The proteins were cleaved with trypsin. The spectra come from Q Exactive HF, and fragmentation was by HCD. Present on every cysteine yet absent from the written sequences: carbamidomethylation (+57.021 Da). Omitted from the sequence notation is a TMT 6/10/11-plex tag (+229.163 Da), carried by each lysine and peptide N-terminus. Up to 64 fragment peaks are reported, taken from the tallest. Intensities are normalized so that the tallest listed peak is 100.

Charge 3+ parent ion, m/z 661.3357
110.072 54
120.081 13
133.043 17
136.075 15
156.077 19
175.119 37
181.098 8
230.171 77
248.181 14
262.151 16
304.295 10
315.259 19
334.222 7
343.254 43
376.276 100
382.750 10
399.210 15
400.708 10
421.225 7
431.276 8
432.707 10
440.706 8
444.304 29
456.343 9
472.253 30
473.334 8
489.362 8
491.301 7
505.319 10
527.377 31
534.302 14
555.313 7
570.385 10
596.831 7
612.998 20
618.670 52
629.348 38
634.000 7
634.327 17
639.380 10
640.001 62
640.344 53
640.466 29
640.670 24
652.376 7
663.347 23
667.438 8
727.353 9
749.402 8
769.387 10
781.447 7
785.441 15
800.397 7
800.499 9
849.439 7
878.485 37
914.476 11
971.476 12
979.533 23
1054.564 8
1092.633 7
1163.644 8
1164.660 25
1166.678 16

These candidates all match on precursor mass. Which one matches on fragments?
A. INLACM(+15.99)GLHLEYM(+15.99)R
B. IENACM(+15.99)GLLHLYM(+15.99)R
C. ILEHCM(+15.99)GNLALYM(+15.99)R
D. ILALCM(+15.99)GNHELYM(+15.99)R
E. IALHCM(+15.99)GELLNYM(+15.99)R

D, which is ILALCM(+15.99)GNHELYM(+15.99)R. The number of matched b and y ions is 6 for A, 3 for B, 4 for C, 9 for D and 4 for E.

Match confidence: confident
Ions assigned:
mz,ion
230.171,tag ion
110.072,Imm-H
343.254,b1
175.119,y1
527.377,b3
640.466,b4
315.259,a1
133.043,Imm-C(cam)
136.075,Imm-Y
971.476,y8-CH4SO
432.707,y6++
400.708,y6-CH4SO++
456.343,b2
800.499,b5
727.353,y5
749.402,b11++
421.225,y3-CH4SO